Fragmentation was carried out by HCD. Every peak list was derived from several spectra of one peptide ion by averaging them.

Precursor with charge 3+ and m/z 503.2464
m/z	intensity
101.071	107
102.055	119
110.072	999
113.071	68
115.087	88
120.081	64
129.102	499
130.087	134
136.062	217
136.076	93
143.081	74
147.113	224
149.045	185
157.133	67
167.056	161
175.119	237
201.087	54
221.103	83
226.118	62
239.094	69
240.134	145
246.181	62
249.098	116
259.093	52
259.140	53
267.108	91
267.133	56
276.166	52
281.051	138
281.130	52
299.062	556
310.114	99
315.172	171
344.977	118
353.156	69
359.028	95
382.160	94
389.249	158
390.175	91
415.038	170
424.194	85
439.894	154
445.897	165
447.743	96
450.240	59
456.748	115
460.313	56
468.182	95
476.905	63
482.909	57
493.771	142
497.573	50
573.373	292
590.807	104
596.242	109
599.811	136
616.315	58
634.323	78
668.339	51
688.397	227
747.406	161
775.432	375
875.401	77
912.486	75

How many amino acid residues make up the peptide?
A total of 13 residues.

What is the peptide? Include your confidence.
[Carbamyl]-EHGTQHSDAILTR - 99%

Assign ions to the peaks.
110.072 H immonium, 775.432 y7, 573.373 y5, 175.119 y1, 688.397 y6, 445.897 y12^3+, 389.249 y3, 599.811 y11^2+, 102.055 E immonium, 456.748 y8^2+, 596.242 b5, 101.071 Q immonium, 590.807 y11-18^2+, 310.114 b2, 447.743 y8-18^2+, 468.182 b4, 424.194 HGTQ internal, 912.486 y8, 353.156 QHS internal, 259.140 y2-17, 276.166 y2, 668.339 y12^2+, 497.573 precursor-17^3+